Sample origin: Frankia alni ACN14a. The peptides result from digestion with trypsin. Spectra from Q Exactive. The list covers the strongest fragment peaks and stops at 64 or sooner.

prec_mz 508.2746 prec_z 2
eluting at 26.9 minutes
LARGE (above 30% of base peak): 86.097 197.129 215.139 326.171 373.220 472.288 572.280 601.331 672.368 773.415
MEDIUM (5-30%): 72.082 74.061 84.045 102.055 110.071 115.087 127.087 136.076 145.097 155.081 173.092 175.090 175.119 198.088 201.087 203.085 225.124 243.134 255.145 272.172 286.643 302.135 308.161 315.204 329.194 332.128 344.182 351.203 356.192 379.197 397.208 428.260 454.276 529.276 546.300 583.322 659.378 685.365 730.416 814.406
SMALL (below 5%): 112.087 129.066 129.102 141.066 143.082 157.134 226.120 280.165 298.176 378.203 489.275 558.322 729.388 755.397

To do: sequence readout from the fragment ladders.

The uncharged mass of the precursor at m/z 508.2746 (2+) is 1014.535 Da.

With water plus a proton (19.018) as the starting point, the y ladder from the C-terminus reads:
y1 175.119: +156.101 = R
y2 272.172: +97.053 = P
y3 373.220: +101.048 = T
y4 472.288: +99.068 = V
y5 601.331: +129.043 = E
y6 672.368: +71.037 = A
y7 773.415: +101.047 = T
Step from the last y ion to MH+: 242.13 = tentatively E + L/I, or K + N, order unknown

Take a proton (1.007) as the start and read the b series from the N-terminus:
b2 243.134: +242.127 = tentatively E + L/I, or K + N, order unknown
b3 344.182: +101.048 = T

From these steps alone: (242.127 Da)TAEVTPR.

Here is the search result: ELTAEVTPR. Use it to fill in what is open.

EL accounts for the 242.127 gap (calc. 242.127).
Whole peptide: calculated 1014.535 Da, measured 1014.535.

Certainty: 99%
Assignments: imm(V) (72.08); imm(T) (74.06); imm(E-H2O) (84.05); imm(L/I) (86.10); a1 (102.06); imm(R-NH3) (112.09); internal-TA-CO (145.10); internal-TA-H2O (155.08); internal-TA (173.09); y1 (175.12); internal-AE (201.09); a2 (215.14); b2-H2O (225.12); b2 (243.13); y2-NH3 (255.15); y2 (272.17); internal-VTP-H2O (280.17); internal-VTP (298.18); internal-TAE (302.14); b3-H2O (326.17); b3 (344.18); y3-NH3 (356.19); y3 (373.22); y7-H2O++ (378.20); b4-H2O (397.21); y4-H2O (454.28); y4 (472.29); y5-H2O (583.32); y5 (601.33); y6 (672.37); y7 (773.42)